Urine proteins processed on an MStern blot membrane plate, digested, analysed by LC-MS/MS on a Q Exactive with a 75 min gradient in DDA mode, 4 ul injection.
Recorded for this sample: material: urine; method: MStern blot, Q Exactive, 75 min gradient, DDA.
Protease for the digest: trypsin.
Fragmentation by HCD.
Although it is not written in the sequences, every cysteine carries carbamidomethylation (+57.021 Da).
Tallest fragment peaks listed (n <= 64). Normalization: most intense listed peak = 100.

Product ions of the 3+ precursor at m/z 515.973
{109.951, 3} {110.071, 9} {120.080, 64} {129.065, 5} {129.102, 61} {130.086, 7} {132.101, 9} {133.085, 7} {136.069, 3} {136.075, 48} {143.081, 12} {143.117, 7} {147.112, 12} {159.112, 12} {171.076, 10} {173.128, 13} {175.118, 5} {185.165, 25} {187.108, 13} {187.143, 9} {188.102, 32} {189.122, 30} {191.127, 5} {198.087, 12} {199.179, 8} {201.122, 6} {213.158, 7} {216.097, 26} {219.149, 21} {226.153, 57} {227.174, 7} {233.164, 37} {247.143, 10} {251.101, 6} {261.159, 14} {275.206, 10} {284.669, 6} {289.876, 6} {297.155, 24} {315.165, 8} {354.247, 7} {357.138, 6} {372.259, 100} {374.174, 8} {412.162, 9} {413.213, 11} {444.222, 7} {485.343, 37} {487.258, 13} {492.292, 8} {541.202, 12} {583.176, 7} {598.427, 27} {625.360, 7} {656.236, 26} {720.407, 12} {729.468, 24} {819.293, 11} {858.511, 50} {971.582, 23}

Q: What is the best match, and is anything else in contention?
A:
1. NTVFLIEMLLPKK | almost certain, 99%

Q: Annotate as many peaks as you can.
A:
- 147.112: y1+
- 275.206: y2+
- 372.259: y3+
- 485.343: y4+
- 598.427: y5+
- 729.468: y6+
- 858.511: y7+
- 216.097: b2+
- 315.165: b3+
- 129.102: y1-H2O+
- 130.086: y1-NH3+
- 354.247: y3-H2O+
- 198.087: b2-H2O+
- 297.155: b3-H2O+
- 444.222: b4-H2O+
- 188.102: a2+
- 173.128: TV-CO internal
- 199.179: LI-CO internal
- 201.122: TV internal
- 219.149: VF-CO internal
- 226.153: PK internal
- 227.174: LI internal
- 233.164: FL-CO internal
- 247.143: VF internal
- 261.159: FL internal
- 374.174: IEM internal
- 487.258: LIEM internal
- 120.080: F immonium

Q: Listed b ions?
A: b2 and b3.

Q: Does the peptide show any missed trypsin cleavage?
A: The count is 1, after K12.

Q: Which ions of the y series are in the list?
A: y1, y2, y3, y4, y5, y6 and y7.

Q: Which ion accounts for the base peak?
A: m/z 372.259, ion y3+, the last 3 residues (PKK), charge 1+.